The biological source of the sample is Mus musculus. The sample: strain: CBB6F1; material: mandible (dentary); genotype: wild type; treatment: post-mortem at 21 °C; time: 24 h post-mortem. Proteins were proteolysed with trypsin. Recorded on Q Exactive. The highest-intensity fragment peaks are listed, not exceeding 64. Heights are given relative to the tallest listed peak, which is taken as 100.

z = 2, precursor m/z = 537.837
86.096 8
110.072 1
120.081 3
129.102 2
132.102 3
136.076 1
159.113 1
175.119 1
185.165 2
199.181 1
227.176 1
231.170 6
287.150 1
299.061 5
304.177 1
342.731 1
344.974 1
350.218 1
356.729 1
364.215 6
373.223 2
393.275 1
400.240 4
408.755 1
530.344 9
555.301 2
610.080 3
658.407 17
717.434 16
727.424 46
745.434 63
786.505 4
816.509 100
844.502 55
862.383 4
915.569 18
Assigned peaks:
mz,ion
132.102,y1
231.170,y2
304.177,b2
530.344,b4
658.407,b5
745.434,b6
373.223,b6++
844.502,b7
287.150,b2-NH3
400.240,b3-NH3
727.424,b6-H2O
364.215,b6-H2O++
816.509,a7
199.181,int(LL-CO)
227.176,int(LL)
86.096,immonium L/I
120.081,immonium F
Top hit: FRLLQSVVI
Confidence in the match: 99%
PTMs: none; Formula: C51H87N13O12; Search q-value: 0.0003; Source protein: Prolargin (Prelp, Q9JK53); Organism: Mus musculus; Observed mass: 1073.659 Da